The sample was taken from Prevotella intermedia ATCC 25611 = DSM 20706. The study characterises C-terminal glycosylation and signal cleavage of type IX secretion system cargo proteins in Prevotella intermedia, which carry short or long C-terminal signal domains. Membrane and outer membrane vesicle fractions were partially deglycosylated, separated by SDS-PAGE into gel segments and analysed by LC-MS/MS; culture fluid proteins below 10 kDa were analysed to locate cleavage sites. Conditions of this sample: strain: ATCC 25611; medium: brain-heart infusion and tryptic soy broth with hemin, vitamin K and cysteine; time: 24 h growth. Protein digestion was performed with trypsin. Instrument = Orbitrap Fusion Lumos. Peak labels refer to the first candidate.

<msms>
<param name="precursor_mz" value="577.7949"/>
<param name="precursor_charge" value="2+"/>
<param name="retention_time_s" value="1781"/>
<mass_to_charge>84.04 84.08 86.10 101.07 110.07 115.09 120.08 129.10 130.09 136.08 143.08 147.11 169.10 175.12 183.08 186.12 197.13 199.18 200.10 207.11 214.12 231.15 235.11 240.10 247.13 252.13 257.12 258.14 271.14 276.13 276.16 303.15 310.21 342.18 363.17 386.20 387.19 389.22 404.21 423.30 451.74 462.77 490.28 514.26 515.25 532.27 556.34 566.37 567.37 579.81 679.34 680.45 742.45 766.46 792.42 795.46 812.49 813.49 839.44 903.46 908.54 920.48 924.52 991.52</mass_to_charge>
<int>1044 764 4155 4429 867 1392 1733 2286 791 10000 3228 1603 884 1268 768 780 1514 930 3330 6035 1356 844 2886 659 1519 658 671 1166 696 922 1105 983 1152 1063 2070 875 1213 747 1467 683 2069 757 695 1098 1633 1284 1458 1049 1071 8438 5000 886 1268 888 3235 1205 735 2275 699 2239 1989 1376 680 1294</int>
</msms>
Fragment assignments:
136.08: imm(Y)
207.11: a2+
679.34: y5+
101.07: imm(Q)
86.10: imm(L/I)
200.10: AQ internal
792.42: y6+
235.11: b2+
129.10: y1-H2O+
903.46: y7-NH3+
363.17: b3+
451.74: y7-H2O++
120.08: imm(F)
515.25: y4-NH3+
147.11: y1+
404.21: y3+
920.48: y7+
991.52: y8+
532.27: y4+
387.19: y3-NH3+
258.14: y2-H2O+
276.16: y2+
514.26: y4-H2O+
84.04: imm(E-H2O)
276.13: FQ internal
386.20: y3-H2O+
130.09: y1-NH3+
84.08: imm(K-NH3)
389.22: QLF internal
257.12: QQ internal
Best candidate: YAQLFQQEK [confident]
PTMs: none
Molecular formula: C53H79N13O16
Theoretical neutral mass: 1153.5768 Da
Precursor error: -1.3 ppm
Intensity explained: 60%
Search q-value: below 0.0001
Measured neutral mass: 1153.575 Da
Order taken from the database: none